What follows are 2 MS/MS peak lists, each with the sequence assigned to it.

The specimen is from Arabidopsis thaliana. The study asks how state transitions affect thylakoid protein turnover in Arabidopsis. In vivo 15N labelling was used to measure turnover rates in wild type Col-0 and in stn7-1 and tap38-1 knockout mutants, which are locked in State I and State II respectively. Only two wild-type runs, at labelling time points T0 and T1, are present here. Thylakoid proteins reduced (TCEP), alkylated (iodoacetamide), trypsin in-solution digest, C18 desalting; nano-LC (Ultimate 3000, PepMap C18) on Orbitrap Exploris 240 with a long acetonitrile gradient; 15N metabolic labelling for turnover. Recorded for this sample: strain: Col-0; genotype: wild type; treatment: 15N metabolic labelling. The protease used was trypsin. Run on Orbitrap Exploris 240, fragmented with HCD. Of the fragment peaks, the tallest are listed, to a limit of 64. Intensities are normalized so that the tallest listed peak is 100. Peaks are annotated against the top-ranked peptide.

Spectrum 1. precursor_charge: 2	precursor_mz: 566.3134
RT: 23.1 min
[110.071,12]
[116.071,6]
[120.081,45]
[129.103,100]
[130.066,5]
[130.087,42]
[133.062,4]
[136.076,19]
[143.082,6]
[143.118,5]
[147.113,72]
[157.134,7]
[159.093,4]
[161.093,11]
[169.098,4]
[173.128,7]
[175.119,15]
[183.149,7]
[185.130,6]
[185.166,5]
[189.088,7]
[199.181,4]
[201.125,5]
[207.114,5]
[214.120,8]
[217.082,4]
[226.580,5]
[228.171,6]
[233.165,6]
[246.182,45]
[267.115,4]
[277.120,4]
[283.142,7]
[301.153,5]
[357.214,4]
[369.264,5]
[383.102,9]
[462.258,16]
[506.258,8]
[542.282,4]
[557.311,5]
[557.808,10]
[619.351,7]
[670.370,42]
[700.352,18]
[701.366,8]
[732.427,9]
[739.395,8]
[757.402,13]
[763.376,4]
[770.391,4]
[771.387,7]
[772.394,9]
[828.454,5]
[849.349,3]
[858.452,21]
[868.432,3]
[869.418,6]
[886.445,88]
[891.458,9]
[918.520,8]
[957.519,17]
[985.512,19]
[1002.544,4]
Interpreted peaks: 129.103 y1-H2O, 130.087 y1-NH3, 147.113 y1, 159.093 W immonium, 189.088 internal-SE-CO, 217.082 internal-SE, 228.171 y2-H2O, 246.182 y2, 357.214 y3-H2O, 369.264 b3, 462.258 y4, 557.311 precursor-H2O^2, 670.370 b5, 739.395 b6-H2O, 757.402 b6, 858.452 a7, 868.432 b7-H2O, 869.418 b7-NH3, 886.445 b7, 957.519 a8, 985.512 b8
Interpretation: RIVWDSEVK - 99%
Elemental formula: C51H82N14O15
Source protein: ATP synthase epsilon chain, chloroplastic (atpE, P09468)
Order not fixed by the main ion series: R1-V3, W4-D5

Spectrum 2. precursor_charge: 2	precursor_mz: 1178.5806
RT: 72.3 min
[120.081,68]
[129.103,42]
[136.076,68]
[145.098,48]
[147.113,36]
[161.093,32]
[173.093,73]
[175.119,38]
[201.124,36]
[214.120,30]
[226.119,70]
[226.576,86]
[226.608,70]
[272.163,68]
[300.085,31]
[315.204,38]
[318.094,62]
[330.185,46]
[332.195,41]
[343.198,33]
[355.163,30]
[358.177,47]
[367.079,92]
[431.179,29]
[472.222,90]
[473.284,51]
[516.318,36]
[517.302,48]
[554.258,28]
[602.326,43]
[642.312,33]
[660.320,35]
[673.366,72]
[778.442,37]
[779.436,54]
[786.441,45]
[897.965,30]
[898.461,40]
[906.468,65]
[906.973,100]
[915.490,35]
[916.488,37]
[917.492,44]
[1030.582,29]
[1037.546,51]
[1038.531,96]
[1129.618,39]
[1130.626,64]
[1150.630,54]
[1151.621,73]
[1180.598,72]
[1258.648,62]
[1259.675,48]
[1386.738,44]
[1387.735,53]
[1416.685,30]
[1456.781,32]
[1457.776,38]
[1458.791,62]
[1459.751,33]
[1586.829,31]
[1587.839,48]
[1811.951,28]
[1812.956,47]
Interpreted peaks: 175.119 y1, 300.085 b3-H2O, 318.094 b3, 431.179 b4, 473.284 y4, 602.326 y5, 673.366 y6, 786.441 y7, 898.461 y8-NH3, 915.490 y8, 916.488 y8 13C, 917.492 y8 13C2, 1129.618 y10, 1456.781 y13, 1457.776 y13 13C, 1458.791 y13 13C2
Interpretation: N(deam)SDIDPQEAQQTLEIAEANLR - 85%; or NSDIDPQEAQQ(deam)TLEIAEANLR - 10%
Localization is not certain.
Elemental formula: C97H158N28O40
Source protein: ATP synthase epsilon chain, chloroplastic (atpE, P09468)
Order not fixed by the main ion series: N1-D3, D5-E8, A9-Q11, T12-L13, A18-L20